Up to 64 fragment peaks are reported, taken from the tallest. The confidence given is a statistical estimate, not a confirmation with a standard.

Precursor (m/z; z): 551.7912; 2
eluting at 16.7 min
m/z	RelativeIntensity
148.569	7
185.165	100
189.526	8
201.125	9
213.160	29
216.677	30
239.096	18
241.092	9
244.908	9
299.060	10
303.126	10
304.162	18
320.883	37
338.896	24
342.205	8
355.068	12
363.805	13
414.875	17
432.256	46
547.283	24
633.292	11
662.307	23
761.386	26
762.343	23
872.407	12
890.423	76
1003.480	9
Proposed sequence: VIEVDDERK (99%)
Modified residues: none
Bonds covered: 5 of 8
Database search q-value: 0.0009
Protein: 40S ribosomal protein S6 (KXV57_006734, A0A229WNM5)
Measured neutral mass: 1101.568 Da
Residues the ladder does not order: V1-I2, E7-K9
Peak labels: a(2) = 185.17, b(2) = 213.16, b(3) = 342.21, y(3) = 432.26, y(4) = 547.28, y(5) = 662.31, y(6) = 761.39, y(7)-H2O = 872.41, y(7) = 890.42

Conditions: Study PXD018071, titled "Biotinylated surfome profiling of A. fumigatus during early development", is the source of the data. The sample was prepared from Aspergillus fumigatus CEA10. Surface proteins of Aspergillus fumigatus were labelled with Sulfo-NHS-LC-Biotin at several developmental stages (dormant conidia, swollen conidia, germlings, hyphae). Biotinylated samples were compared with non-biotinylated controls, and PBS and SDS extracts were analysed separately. Proteins were proteolysed with trypsin. Run on Q Exactive HF.